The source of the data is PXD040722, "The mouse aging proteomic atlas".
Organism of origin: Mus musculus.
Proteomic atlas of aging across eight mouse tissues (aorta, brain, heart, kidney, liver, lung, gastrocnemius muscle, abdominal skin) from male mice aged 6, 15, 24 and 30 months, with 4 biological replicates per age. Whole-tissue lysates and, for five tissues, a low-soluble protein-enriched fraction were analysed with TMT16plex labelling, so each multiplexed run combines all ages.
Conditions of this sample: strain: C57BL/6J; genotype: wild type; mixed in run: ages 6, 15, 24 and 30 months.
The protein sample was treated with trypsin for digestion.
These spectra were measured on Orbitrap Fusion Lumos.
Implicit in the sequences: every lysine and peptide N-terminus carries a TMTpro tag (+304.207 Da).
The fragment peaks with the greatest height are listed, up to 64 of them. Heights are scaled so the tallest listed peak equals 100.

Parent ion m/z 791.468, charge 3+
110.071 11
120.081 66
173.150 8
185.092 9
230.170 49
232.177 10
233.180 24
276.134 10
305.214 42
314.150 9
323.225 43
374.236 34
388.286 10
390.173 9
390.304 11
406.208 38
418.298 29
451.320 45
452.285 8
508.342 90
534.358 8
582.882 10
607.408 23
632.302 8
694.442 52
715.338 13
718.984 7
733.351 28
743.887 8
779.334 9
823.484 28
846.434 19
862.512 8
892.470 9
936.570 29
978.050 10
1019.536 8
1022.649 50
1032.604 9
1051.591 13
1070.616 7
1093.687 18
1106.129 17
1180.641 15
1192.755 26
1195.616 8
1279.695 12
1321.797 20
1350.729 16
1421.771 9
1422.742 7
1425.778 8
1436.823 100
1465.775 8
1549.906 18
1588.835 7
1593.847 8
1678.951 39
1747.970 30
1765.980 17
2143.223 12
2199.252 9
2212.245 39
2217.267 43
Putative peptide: LGKDAVEDLESVGK (prob. 0.99)
PTMs: only the fixed ones | Calculated mass: 2371.3780 Da | Matched intensity: 52% | Bonds covered: 12 of 13 | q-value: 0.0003 | Protein match: Dermcidin (DCD, P81605) | Location: 83-96 | Protein's organism: Homo sapiens | Observed mass: 2371.382 Da | Stretches of unproven order: G2-K3
Fragment ions: 451.320 y1, 508.342 y2, 607.408 y3, 694.442 y4, 823.484 y5, 936.570 y6, 1051.591 y7, 1180.641 y8, 1279.695 y9, 1465.775 y11, 978.050 y13^2+, 418.298 b1, 1022.649 b4, 1093.687 b5, 1192.755 b6, 1321.797 b7, 1436.823 b8, 1549.906 b9, 1678.951 b10, 1765.980 b11, 1747.970 b11-H2O, 390.304 a1, 305.214 whole tag